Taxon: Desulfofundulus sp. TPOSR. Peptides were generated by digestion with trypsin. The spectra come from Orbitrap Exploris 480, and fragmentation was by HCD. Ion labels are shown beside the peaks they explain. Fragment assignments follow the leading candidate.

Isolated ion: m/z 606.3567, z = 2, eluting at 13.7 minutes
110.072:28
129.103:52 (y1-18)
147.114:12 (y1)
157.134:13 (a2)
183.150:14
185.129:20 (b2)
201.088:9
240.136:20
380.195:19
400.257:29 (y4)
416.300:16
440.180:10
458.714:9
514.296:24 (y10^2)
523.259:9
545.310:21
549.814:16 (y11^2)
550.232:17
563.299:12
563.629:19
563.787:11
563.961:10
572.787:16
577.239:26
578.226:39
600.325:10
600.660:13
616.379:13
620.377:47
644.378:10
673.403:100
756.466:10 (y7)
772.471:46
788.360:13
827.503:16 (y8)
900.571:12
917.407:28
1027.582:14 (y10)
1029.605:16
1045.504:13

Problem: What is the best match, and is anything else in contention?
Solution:
1. LAAEAEKVPGVK: 99%

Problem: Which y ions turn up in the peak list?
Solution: y1, y4, y7, y8, y10 and y11.

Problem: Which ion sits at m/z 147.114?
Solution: Identity of m/z 147.114: y1 - the last residue (K), charge 1+.

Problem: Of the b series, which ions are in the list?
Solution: b2.